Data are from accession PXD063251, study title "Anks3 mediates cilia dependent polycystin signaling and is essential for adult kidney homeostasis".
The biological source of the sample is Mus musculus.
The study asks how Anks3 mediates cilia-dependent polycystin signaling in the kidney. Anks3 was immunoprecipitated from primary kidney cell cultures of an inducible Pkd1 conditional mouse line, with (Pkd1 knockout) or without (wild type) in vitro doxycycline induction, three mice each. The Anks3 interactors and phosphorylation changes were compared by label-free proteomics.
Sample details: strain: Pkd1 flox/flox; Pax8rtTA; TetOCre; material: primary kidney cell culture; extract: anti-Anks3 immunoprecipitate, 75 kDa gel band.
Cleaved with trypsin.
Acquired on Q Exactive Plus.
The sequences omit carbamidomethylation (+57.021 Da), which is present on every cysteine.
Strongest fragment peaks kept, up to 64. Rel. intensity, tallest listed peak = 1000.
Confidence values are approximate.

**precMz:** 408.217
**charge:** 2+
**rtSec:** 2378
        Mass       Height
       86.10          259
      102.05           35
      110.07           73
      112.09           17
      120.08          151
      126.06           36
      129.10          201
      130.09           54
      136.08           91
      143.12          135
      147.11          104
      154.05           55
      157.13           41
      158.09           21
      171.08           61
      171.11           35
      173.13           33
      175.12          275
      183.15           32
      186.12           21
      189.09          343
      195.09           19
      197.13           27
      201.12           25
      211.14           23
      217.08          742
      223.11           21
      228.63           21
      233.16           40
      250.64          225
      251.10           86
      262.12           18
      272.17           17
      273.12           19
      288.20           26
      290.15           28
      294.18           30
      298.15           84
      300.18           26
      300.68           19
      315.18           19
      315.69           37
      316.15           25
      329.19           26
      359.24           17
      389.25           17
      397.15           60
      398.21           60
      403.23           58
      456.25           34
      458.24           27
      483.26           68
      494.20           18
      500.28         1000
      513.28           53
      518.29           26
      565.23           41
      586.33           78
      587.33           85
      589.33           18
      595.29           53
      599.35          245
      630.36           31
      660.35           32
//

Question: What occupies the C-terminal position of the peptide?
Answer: That is arginine (R).

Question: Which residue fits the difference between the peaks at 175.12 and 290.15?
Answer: A residue mass of 115.03, that of aspartate (D), matches the observed gap of 115.03.

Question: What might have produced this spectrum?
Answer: SEVPLDR (0.99)

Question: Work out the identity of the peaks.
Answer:
- 86.10: Imm-L/I
- 102.05: Imm-E
- 112.09: Imm-R-NH3
- 158.09: y1-NH3
- 175.12: y1
- 183.15: internal PL-CO
- 189.09: a2
- 197.13: internal VP
- 211.14: internal PL
- 217.08: b2
- 250.64: y4++
- 273.12: y2-NH3
- 290.15: y2
- 300.18: y5++
- 316.15: b3
- 403.23: y3
- 483.26: y4-NH3
- 500.28: y4
- 599.35: y5
Likely also present: HGSDPAFGPSPR (3+), giving b2 195.09, y2 272.17, b4 397.15, y4 456.25, b5 494.20, y5 513.28, y6 660.35